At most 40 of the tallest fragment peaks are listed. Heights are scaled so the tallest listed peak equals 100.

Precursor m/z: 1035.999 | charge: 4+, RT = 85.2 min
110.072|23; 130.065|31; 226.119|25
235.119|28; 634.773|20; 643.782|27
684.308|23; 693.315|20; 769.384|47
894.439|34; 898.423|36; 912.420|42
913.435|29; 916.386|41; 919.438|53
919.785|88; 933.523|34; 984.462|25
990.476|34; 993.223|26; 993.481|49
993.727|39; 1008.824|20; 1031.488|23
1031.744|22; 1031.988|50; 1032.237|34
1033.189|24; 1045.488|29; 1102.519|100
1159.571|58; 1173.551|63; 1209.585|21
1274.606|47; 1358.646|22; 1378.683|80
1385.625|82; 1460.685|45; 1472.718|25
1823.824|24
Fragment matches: 769.384 y7 | 898.423 y8 | 1045.488 y9 | 1102.519 y10 | 1173.551 y11 | 1274.606 y12 | 1460.685 y13 | 1823.824 y16 | 912.420 y16 2+ | 1209.585 y22 2+ | 1378.683 y25 2+ | 919.438 y25 3+ | 916.386 b8 | 643.782 b11 2+ | 1385.625 b12 | 693.315 b12 2+ | 1159.571 b21 2+ | 894.439 b24 3+ | 634.773 b11-H2O 2+ | 684.308 b12-H2O 2+ | 1031.488 precursor-H2O 4+ | 1031.744 precursor-NH3 4+ | 226.119 internal PQ | 235.119 internal PH | 110.072 immonium H | 1031.988 precursor-NH3 4+ isotope | 1032.237 precursor-NH3 4+ 2nd isotope
Candidates, best first:
1) GDGRQEWSPWSVPQIGHSTLVPHEWTAGFEGYSLSSR, good, 90%
Mods: none
Monoisotopic mass: 4139.9514 Da
From protein: Cytokine receptor-like factor 3 (CRLF3, Q8IUI8)
Location: 253-289

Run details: Organism of origin: Homo sapiens. Sample details: extract: whole proteome; method: triplex SILAC (light/medium/heavy), basic reversed-phase fractionation, Q Exactive; silac mix: light DMSO, medium lenalidomide 1 uM, heavy lenalidomide 10 uM; fraction: 04. Proteins were proteolysed with trypsin. Fragmentation technique: HCD.